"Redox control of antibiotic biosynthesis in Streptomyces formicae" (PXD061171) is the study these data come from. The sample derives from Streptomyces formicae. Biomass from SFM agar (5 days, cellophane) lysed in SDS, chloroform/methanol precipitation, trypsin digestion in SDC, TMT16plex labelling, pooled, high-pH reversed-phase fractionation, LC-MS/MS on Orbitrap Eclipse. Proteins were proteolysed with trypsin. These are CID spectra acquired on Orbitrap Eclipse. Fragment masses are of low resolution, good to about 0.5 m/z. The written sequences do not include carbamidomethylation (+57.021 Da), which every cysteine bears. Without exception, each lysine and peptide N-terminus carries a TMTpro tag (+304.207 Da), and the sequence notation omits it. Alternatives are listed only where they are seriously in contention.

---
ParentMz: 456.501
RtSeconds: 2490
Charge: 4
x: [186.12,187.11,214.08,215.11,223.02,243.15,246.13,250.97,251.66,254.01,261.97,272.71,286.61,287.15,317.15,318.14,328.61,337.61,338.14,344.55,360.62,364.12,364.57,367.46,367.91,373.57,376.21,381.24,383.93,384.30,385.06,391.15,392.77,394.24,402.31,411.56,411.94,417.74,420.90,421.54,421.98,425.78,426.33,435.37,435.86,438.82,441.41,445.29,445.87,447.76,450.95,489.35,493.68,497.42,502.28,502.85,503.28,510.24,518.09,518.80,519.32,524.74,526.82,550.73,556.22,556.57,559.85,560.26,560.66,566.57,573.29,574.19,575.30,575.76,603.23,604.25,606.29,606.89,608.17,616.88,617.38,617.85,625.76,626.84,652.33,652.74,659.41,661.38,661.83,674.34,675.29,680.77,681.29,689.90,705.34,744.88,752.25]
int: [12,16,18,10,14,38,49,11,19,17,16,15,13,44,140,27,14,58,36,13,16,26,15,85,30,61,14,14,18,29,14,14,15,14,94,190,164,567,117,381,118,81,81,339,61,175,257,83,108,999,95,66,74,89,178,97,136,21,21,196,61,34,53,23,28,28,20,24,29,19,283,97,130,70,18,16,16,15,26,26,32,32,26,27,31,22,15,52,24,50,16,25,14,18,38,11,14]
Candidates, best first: {"LATDHGHLTAGQAAR": "99%"}
PTMs: only the fixed ones | Elemental formula: C71[13C]7H128N24[15N]2O24 | Calculated monoisotopic mass: 1821.9770 Da | Explained intensity: 38% | Backbone bonds with an ion: 10 of 14 | Protein match: Ribonuclease Z (rnz, A0A291Q7H9) | Residues: 244-258 | Observed mass: 1821.975 Da | Residues the ladder does not order: L1-A2, T3-D4, G6-H7, A14-R15
Ion assignments: y2 at 246.13 | y3 at 317.15 | y4 at 445.29 | y5 at 502.28 | y6 at 573.29 | y7 at 674.34 | y11++ at 559.85 | y13+++ at 445.87 | b2 at 489.35 | b4 at 705.34 | b5++ at 421.54 | b7++ at 518.80 | b8++ at 575.30 | b9+++ at 417.74 | b10++ at 661.38 | b10+++ or b6-H2O++ at 441.41 | y6 isotope at 574.19 | y7 isotope at 675.29